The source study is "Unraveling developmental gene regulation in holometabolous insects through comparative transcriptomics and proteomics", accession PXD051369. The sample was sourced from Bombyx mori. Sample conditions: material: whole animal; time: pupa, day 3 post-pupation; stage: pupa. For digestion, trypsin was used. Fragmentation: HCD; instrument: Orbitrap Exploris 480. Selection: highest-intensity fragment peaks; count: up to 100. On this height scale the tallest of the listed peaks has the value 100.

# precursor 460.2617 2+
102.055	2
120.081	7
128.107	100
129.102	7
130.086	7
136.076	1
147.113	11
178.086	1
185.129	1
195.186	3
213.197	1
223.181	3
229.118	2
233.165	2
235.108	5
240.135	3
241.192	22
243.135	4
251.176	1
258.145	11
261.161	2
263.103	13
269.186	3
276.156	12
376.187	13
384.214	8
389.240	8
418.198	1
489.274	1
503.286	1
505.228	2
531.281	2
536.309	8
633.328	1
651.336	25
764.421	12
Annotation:
y1: 147.113
y2: 276.156
y3: 389.240
y4: 536.309
y5: 651.336
y6: 764.421
b2: 269.186
b3: 384.214
b4: 531.281
y1-H2O: 129.102
y1-NH3: 130.086
y2-H2O: 258.145
y5-H2O: 633.328
b2-H2O: 251.176
a1: 128.107
a2: 241.192
a4: 503.286
internal ID: 229.118
internal FL-CO: 233.165
internal DF-CO: 235.108
internal LE: 243.135
internal FL: 261.161
internal DF: 263.103
internal IDF: 376.187
internal IDFL: 489.274
internal DFLE: 505.228
Imm-E: 102.055
Imm-F: 120.081
Rank 1: (ac)-LIDFLEK
Certainty: strong, 85%
Modified residues: acetylation on the N-terminus; Theoretical neutral mass: 918.5062 Da; Precursor mass error: +2.8 ppm; Matched intensity: 95%; Bond coverage: 6 of 6; Measured neutral mass: 918.509 Da; Order not shown by the fragments: none